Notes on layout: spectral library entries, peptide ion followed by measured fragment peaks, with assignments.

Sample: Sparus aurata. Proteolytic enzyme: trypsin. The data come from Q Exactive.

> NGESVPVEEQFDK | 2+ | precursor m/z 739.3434
picco 138.055 int. 23;
picco 140.291 int. 8;
picco 141.691 int. 9;
picco 143.610 int. 8;
picco 144.326 int. 10;
picco 146.677 int. 8;
picco 147.113 int. 10 = y1+;
picco 148.705 int. 8;
picco 172.071 int. 18 = b2+;
picco 187.906 int. 9;
picco 190.428 int. 13;
picco 192.324 int. 9;
picco 197.128 int. 10;
picco 202.053 int. 13;
picco 219.079 int. 38;
picco 288.865 int. 9;
picco 301.113 int. 27 = b3+;
picco 318.149 int. 20;
picco 355.160 int. 13;
picco 370.135 int. 18 = b4-H2O+;
picco 371.119 int. 9 = b4-NH3+;
picco 409.205 int. 11 = y3+;
picco 424.181 int. 14;
picco 464.527 int. 10;
picco 583.274 int. 12 = internal PVEEQ;
picco 666.306 int. 12 = y5+;
picco 694.132 int. 11;
picco 705.983 int. 9;
picco 785.755 int. 15;
picco 845.366 int. 19;
picco 960.034 int. 10;
picco 991.470 int. 100 = y8+;
picco 1029.479 int. 14;
picco 1183.923 int. 11;
picco 1503.438 int. 11;
picco 1511.375 int. 12
Conf.: 99%